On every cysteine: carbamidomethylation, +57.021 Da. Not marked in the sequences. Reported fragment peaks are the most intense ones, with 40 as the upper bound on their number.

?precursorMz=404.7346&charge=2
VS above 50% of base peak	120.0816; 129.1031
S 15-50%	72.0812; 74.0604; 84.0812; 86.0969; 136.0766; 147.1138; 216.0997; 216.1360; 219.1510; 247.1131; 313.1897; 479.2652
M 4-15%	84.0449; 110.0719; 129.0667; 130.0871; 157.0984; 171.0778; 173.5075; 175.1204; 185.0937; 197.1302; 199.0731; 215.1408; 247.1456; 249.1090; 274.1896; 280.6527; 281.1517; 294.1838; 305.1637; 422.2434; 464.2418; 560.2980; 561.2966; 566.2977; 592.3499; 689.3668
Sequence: QAYVSLK (prob. 60%)
Peaks accounted for:
  72.0812 immonium V
  84.0449 immonium Q-NH3
  84.0812 immonium K-NH3
  86.0969 immonium L/I
  129.1031 y1-H2O
  130.0871 y1-NH3
  136.0766 immonium Y
  147.1138 y1
  215.1408 y4-NH3 2+

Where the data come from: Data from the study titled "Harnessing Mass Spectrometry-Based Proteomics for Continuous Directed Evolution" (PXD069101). Species of origin: Saccharomyces cerevisiae. Experimental condition: method: nano C18 LC, Orbitrap Fusion DDA, label-free. For digestion, trypsin was used. The peptide ions were fragmented by HCD.